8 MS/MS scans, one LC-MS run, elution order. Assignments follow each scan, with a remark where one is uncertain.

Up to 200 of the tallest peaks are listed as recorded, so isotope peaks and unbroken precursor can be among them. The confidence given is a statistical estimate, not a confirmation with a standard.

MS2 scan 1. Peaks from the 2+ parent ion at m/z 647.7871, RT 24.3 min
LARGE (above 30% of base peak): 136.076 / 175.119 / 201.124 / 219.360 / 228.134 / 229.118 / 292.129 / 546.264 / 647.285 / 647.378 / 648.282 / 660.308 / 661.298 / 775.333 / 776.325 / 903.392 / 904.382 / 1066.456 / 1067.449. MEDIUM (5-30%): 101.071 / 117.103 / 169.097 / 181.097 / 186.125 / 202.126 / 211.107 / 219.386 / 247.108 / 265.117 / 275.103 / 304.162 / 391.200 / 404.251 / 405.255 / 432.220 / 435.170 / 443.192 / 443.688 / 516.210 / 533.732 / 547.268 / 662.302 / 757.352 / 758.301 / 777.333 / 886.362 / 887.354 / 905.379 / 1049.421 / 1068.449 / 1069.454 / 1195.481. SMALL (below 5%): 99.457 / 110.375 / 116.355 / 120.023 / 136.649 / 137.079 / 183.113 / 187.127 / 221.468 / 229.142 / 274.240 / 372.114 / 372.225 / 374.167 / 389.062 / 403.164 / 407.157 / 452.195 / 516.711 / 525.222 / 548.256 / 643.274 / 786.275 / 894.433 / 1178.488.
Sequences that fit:
- VQYQ[+0.9840]DNNQER: 75%
- VQ[+0.9840]YQDNNQER: 10%
- VQYQDNNQER selected as M+1: 5%
- VQYQDN[+0.9840]NQER: 5%
Identified fragments for the first candidate: 101.071 = imm. Q, 136.076 = imm. Y, 137.079 = imm. Y isotope, 175.119 = y1, 211.107 = b2-NH3, 228.134 = b2, 292.129 = int QY, 304.162 = y2, 374.167 = b3-NH3, 391.200 = b3, 432.220 = y3, 443.688 = y7-H2O++, 525.222 = y8-H2O++, 546.264 = y4, 547.268 = y4 isotope, 643.274 = y5-NH3, 660.308 = y5, 758.301 = y6-NH3, 775.333 = y6, 886.362 = y7-H2O, 887.354 = y7-NH3, 904.382 = y7, 905.379 = y7 isotope, 1049.421 = y8-H2O, 1067.449 = y8, 1068.449 = y8 isotope, 1069.454 = y8 2nd isotope, 1178.488 = y9-NH3

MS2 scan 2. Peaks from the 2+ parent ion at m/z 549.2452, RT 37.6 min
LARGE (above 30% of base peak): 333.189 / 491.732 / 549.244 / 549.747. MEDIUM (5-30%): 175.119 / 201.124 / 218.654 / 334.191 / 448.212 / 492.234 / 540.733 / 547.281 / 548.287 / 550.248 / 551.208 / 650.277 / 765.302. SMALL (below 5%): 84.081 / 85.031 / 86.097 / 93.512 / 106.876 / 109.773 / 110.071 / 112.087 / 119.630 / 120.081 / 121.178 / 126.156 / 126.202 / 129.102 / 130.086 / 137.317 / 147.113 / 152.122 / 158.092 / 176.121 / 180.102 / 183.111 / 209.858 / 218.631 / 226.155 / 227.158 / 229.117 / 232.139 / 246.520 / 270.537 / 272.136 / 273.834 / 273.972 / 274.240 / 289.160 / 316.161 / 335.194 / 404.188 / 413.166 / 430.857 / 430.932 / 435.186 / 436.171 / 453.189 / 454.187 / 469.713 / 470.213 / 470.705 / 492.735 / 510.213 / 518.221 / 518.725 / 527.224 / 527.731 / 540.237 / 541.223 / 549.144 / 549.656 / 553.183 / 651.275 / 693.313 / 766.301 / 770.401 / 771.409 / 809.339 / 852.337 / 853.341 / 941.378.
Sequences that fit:
- DLGQDVDTGR plus a sodium ion in place of a proton (+21.982 Da), site not determined: 90%
Identified fragments: 86.097 = imm. L/I, 112.087 = imm. R-NH3, 158.092 = y1-NH3, 175.119 = y1, 176.121 = y1 isotope, 201.124 = a2, 229.117 = b2, 232.139 = y2, 316.161 = y3-NH3, 333.189 = y3, 334.191 = y3 isotope, 335.194 = y3 2nd isotope, 435.186 = y8++, 448.212 = y4, 491.732 = y9++, 492.234 = y9++ isotope, 492.735 = y9++ 2nd isotope, 540.237 = parent-H2O++, 540.733 = parent-NH3++, 547.281 = y5, 549.244 = parent++, 549.747 = parent++ isotope, 550.248 = parent++ 2nd isotope, 551.208 = b5, 650.277 = b6, 651.275 = b6 isotope, 765.302 = b7, 766.301 = b7 isotope, 852.337 = y8-NH3, 853.341 = y8-NH3 isotope

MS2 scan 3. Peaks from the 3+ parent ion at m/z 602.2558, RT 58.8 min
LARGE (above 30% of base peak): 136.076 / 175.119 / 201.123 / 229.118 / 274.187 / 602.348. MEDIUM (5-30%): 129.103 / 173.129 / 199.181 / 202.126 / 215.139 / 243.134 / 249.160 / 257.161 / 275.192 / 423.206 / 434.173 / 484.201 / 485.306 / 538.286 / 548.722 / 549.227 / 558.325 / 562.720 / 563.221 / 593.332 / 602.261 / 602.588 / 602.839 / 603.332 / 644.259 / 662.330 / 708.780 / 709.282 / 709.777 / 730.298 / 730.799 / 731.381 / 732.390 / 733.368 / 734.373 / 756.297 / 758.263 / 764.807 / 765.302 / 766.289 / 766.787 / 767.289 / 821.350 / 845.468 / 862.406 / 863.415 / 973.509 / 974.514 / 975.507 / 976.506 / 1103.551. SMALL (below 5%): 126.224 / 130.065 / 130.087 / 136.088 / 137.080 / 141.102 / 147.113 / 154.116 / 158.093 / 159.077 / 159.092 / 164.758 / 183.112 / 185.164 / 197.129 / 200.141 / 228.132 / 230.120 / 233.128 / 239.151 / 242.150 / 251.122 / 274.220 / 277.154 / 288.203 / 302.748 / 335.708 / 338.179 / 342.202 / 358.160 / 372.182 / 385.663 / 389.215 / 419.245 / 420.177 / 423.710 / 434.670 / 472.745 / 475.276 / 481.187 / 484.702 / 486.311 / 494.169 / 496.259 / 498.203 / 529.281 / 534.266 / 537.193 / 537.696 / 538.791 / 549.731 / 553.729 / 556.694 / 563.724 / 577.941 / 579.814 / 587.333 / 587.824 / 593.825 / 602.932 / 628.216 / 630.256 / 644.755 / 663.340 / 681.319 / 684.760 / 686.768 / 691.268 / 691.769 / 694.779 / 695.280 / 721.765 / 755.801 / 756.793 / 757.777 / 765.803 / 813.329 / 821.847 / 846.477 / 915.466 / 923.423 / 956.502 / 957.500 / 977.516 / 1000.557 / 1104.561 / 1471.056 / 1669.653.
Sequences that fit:
- YLFAYGNQEYEDVR + a calcium ion in place of two protons (+37.947 Da) (site open): 90%
Identified fragments: 136.076 = imm. Y, 137.080 = imm. Y isotope, 158.093 = y1-NH3, 175.119 = y1, 249.160 = a2, 251.122 = y4-NH3++, 257.161 = y2-NH3, 274.187 = y2, 275.192 = y2 isotope, 277.154 = b2, 372.182 = y3-NH3, 389.215 = y3, 537.193 = y8-NH3++, 537.696 = y8-NH3++ isotope, 681.319 = y5, 691.268 = y11++, 691.769 = y11++ isotope, 755.801 = y12-H2O++, 756.297 = y12-NH3++, 756.793 = y12-NH3++ isotope, 764.807 = y12++, 765.302 = y12++ isotope, 765.803 = y12++ 2nd isotope, 821.350 = y13++, 821.847 = y13++ isotope

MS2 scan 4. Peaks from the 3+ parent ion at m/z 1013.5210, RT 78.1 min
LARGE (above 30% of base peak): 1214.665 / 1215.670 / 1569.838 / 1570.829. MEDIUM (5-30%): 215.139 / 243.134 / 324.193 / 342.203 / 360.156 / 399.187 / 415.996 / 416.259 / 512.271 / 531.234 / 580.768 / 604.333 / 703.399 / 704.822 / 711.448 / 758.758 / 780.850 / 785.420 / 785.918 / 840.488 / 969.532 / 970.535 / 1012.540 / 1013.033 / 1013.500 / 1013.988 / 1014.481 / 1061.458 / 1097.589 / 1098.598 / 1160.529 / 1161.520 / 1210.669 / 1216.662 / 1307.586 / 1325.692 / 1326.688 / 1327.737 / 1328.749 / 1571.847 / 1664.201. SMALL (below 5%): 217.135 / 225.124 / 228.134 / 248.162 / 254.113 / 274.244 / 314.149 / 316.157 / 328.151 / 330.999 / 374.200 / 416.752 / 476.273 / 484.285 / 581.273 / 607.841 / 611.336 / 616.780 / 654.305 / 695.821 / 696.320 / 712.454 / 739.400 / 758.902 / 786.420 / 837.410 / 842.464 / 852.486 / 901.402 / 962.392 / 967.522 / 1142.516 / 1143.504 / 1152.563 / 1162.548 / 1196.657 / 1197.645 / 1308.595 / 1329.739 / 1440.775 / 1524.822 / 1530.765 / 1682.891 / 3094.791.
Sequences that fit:
- TASPM[+15.9949]GDGTQVVFTTSLIPTEAIVQLDTK selected as M+2: 90%
Identified fragments: 248.162 = y2, 328.151 = int PTE, 399.187 = int PTEA, 476.273 = y4, 512.271 = int PTEAI, 604.333 = y5, 607.841 = y11++, 703.399 = y6, 962.392 = b10, 1061.458 = b11, 1142.516 = b12-H2O, 1143.504 = b12-NH3, 1160.529 = b12, 1196.657 = y11-H2O, 1197.645 = y11-NH3, 1214.665 = y11, 1215.670 = y11 isotope, 1307.586 = b13, 1308.595 = b13 isotope

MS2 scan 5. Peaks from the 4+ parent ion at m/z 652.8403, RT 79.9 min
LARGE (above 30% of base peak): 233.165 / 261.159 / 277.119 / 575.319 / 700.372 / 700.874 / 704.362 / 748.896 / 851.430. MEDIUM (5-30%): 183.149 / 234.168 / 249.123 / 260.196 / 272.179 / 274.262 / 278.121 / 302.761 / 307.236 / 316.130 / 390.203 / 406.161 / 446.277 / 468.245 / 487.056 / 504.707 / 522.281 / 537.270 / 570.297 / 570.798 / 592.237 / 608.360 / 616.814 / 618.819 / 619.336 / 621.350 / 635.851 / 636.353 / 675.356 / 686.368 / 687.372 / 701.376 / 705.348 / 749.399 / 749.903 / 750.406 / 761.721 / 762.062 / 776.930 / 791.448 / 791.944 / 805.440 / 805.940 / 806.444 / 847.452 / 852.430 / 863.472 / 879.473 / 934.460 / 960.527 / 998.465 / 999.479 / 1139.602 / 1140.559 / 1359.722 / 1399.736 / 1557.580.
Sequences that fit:
- FLFEIVHRIDEPLM[+15.9949]FEEWIK selected as M+1: 99%
Identified fragments: 233.165 = a2, 234.168 = a2 isotope, 249.123 = int FE-CO, 260.196 = y2, 261.159 = b2, 277.119 = int FE, 278.121 = int FE isotope, 316.130 = int EW, 390.203 = int LFE, 406.161 = int FEE, 446.277 = y3, 522.281 = int HRID, 537.270 = b4, 575.319 = y4, 592.237 = int FEEW, 635.851 = b10++, 636.353 = b10++ isotope, 700.372 = b11++, 700.874 = b11++ isotope, 701.376 = b11++ 2nd isotope, 704.362 = y5, 748.896 = b12++, 749.399 = b12++ isotope, 749.903 = b12++ 2nd isotope, 750.406 = b12++ 3rd isotope, 805.440 = b13++, 805.940 = b13++ isotope, 806.444 = b13++ 2nd isotope, 851.430 = y6, 852.430 = y6 isotope, 934.460 = y7-CH4SO, 998.465 = y7, 1399.736 = b11

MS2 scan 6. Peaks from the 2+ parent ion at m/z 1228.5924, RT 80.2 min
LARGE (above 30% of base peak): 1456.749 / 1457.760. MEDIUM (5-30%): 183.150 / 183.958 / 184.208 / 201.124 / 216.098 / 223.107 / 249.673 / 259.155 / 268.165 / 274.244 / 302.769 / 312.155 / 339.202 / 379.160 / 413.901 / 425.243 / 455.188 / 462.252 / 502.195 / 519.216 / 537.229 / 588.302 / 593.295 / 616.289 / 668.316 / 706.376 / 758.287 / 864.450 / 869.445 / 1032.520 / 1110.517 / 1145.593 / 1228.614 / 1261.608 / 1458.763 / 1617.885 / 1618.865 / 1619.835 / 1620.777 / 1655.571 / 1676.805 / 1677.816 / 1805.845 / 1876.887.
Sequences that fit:
- ISYSQAEGYPVDLYYLMDLSK selected as M+1: 99%
Identified fragments: 201.124 = b2, 216.098 = int SQ, 312.155 = int PVD, 379.160 = int YSQ, 462.252 = y4, 588.302 = int PVDLY, 593.295 = y5, 706.376 = y6, 869.445 = y7, 1032.520 = y8, 1145.593 = y9, 1456.749 = y12, 1457.760 = y12 isotope, 1458.763 = y12 2nd isotope, 1676.805 = y14, 1677.816 = y14 isotope, 1805.845 = y15, 1876.887 = y16

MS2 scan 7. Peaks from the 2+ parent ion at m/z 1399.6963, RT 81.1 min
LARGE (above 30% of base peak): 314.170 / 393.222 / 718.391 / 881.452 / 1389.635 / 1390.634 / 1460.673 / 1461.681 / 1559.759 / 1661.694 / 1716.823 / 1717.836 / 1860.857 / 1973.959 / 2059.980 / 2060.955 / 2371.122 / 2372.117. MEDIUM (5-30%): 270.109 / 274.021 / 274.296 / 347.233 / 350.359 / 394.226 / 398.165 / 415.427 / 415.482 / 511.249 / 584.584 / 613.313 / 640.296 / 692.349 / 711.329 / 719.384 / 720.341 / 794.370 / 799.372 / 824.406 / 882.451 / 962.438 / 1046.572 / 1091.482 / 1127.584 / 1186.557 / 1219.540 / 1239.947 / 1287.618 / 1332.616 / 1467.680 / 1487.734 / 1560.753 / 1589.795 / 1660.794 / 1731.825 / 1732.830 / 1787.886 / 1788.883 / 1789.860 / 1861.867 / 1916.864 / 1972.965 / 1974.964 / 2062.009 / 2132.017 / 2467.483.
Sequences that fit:
- ALEIPGDQLEATVAGLQEYGEYQFR selected as M+1: 99%
Identified fragments: 270.109 = int PGD, 314.170 = b3, 398.165 = int PGDQ, 511.249 = int PGDQL, 613.313 = y4, 640.296 = int PGDQLE, 799.372 = y6, 824.406 = b8, 962.438 = y7, 1091.482 = y8, 1219.540 = y9, 1332.616 = y10, 1389.635 = y11, 1390.634 = y11 isotope, 1460.673 = y12, 1461.681 = y12 isotope, 1559.759 = y13, 1560.753 = y13 isotope, 1660.794 = y14, 1731.825 = y15, 1732.830 = y15 isotope, 1860.857 = y16, 1861.867 = y16 isotope, 1973.959 = y17, 1974.964 = y17 isotope, 2371.122 = y21, 2372.117 = y21 isotope

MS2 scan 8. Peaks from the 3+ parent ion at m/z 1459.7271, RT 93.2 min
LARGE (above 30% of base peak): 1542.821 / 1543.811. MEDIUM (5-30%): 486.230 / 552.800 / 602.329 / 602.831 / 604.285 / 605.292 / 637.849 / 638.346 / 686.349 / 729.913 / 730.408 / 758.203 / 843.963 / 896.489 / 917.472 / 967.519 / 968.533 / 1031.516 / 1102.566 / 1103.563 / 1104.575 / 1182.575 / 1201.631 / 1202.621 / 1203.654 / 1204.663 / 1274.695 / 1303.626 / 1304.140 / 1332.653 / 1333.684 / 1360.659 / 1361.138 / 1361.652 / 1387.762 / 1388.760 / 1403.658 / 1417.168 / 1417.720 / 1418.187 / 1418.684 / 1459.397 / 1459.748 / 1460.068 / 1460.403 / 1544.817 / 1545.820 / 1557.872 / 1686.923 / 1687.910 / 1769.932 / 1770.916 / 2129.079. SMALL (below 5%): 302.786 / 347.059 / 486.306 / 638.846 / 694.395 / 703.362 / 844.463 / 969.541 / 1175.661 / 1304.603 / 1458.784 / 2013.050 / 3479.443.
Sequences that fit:
- VRDDSLPLAHVAIAVEGC[+57.0215]GWTDQDNIPLMVANTLVGAWDR selected as M+2: 95%
Identified fragments: 486.230 = b4, 552.800 = b10++, 602.329 = b11++, 602.831 = b11++ isotope, 604.285 = y5, 605.292 = y5 isotope, 637.849 = b12++, 638.346 = b12++ isotope, 638.846 = b12++ 2nd isotope, 686.349 = b6, 694.395 = b13++, 703.362 = y6, 729.913 = b14++, 730.408 = b14++ isotope, 843.963 = b16++, 844.463 = b16++ isotope, 896.489 = b8, 917.472 = y8, 967.519 = b9, 1031.516 = y9, 1102.566 = y10, 1103.563 = y10 isotope, 1104.575 = b10, 1175.661 = a11, 1201.631 = y11, 1203.654 = b11, 1204.663 = b11 isotope, 1274.695 = b12, 1303.626 = b24++, 1332.653 = y12, 1360.659 = b25++, 1387.762 = b13, 1388.760 = b13 isotope, 1417.168 = b26++, 1542.821 = y14, 1557.872 = b15, 1686.923 = b16, 1769.932 = y16, 2013.050 = y18, 2129.079 = b20-H2O

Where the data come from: The biological source of the sample is Drosophila melanogaster. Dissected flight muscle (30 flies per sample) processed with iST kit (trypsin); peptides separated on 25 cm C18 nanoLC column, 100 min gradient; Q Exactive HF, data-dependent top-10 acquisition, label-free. The sample: material: flight muscle. The sample was digested using trypsin. Instrument = Q Exactive HF; fragmentation = HCD.